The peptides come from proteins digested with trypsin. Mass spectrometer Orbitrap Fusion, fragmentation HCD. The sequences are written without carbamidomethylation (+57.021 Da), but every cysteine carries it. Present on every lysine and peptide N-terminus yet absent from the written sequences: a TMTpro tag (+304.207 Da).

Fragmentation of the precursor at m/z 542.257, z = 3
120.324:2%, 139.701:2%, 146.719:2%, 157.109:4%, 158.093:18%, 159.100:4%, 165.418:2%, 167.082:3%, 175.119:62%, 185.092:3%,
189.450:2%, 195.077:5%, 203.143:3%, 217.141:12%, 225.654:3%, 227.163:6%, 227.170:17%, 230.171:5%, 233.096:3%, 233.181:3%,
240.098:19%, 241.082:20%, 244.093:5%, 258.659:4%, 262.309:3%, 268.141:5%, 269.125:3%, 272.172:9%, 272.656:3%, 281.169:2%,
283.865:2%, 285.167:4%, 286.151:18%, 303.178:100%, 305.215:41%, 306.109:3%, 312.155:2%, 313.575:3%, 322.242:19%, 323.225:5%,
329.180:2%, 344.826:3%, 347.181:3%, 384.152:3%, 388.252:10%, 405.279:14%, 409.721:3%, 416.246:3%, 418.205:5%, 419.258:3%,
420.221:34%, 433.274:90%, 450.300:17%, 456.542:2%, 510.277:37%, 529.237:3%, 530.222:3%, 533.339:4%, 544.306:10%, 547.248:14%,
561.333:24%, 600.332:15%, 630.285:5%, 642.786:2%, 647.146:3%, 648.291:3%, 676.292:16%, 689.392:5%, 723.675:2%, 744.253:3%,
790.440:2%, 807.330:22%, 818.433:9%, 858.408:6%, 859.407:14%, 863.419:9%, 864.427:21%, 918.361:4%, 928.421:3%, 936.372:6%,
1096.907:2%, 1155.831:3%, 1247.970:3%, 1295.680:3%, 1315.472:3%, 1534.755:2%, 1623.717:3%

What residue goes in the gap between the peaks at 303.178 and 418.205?
Spacing 115.027 -> aspartate (D), residue mass 115.027.

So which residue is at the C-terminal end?
Arginine, R.

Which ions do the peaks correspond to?
175.12 (y1+), 303.18 (y2+), 418.21 (y3+), 547.25 (y4+), 676.29 (y5+), 807.33 (y6+), 936.37 (y7+), 433.27 (b1+), 561.33 (b2+), 689.39 (b3+), 818.43 (b4+), 157.11 (y1-H2O+), 158.09 (y1-NH3+), 285.17 (y2-H2O+), 286.15 (y2-NH3+), 529.24 (y4-H2O+), 530.22 (y4-NH3+), 918.36 (y7-H2O+), 544.31 (b2-NH3+), 405.28 (a1+), 533.34 (a2+), 790.44 (a4+), 244.09 (int DQ), 305.22 (whole tag)

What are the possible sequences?
1. QQQEMEEDQR: 0.99